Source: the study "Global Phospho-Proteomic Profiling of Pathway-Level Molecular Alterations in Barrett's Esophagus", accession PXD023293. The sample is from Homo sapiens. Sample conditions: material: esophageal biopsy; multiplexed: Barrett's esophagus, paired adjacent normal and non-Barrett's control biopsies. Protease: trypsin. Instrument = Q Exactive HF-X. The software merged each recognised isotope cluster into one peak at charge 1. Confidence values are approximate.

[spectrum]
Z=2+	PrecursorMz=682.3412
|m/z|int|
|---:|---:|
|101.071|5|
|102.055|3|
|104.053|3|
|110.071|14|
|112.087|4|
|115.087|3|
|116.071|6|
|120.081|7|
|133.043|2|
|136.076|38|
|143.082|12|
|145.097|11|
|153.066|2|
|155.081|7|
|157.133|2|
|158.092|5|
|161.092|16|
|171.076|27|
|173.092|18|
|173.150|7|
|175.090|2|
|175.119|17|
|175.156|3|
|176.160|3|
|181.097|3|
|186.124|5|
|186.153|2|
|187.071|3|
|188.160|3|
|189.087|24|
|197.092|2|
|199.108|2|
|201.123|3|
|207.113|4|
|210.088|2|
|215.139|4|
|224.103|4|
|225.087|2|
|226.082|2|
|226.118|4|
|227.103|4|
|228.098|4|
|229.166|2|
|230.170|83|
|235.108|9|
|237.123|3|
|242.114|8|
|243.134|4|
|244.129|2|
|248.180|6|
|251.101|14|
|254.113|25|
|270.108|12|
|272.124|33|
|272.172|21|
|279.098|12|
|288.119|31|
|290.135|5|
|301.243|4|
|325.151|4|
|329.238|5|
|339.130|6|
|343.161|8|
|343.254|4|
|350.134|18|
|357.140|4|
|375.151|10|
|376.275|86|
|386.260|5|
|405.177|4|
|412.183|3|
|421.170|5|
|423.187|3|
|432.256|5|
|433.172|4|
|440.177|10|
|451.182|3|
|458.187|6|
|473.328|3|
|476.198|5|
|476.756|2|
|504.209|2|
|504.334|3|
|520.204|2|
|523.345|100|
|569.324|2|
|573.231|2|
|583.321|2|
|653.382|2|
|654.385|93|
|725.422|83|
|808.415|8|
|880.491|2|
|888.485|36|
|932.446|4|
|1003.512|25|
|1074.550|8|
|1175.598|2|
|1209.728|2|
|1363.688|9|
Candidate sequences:
* TSTADYAMFK[TMT6plex]: 0.99
Modified residues: a TMT 6/10/11-plex tag on K10
Formula: C58[13C]4H95N12[15N]O19S
Calculated monoisotopic mass: 1362.6692 Da
Precursor error: -1.0 ppm
Matched intensity: 73%
Bonds covered: 8 of 9
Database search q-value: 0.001
Protein match: Fibrinogen gamma chain (FGG, P02679)
Position in protein: 283-292
Protein's organism: Homo sapiens
Neutral mass: 1362.668 Da
Residues whose order the peaks leave open: T1-S2
Explained peaks: 104.053 imm M, 120.081 imm F, 136.076 imm Y, 145.097 int. TA-CO, 155.081 int. TA-H2O, 161.092 a2, 171.076 b2-H2O, 173.092 int. TA, 187.071 int. AD, 189.087 b2, 207.113 int. YA-CO, 230.170 cleaved tag, 235.108 int. YA, 251.101 int. DY-CO, 270.108 int. TAD-H2O, 272.124 b3-H2O, 279.098 int. DY, 288.119 int. TAD, 290.135 b3, 343.161 b4-H2O, 350.134 int. ADY, 375.151 int. STAD, 376.275 y1, 421.170 int. ADYA, 451.182 int. TADY, 458.187 b5-H2O, 476.198 b5, 523.345 y2, 654.385 y3, 725.422 y4, 888.485 y5, 1003.512 y6, 1074.550 y7, 1175.598 y8